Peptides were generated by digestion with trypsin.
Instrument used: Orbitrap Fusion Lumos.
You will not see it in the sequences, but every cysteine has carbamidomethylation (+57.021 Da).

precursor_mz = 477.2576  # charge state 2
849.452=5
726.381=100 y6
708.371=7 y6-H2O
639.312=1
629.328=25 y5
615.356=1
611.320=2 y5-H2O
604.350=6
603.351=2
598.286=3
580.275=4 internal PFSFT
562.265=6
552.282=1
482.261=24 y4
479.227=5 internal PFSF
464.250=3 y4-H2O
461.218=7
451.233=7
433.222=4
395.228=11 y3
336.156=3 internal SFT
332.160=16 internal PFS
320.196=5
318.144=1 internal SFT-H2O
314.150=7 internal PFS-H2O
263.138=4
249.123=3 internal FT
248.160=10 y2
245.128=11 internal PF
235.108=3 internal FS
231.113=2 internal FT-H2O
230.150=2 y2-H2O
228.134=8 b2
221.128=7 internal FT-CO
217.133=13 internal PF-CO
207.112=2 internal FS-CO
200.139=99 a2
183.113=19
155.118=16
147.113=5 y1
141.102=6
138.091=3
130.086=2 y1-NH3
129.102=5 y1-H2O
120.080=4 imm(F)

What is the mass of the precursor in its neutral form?
Using (m/z − 1.00728) × 2, the mass is 952.501 Da.

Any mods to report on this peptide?
The answer is no.

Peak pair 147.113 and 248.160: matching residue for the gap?
gap=101.047; residue=threonine (T); residue mass=101.048

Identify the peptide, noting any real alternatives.
NLPFSFTK (prob. 99%)

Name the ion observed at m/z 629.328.
Peak at m/z 629.328, assigned y5: the last 5 residues (FSFTK), charge 1+.

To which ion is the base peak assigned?
The signal at m/z 726.381 is annotated y6: the last 6 residues (PFSFTK), charge 1+.

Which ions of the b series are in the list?
b2.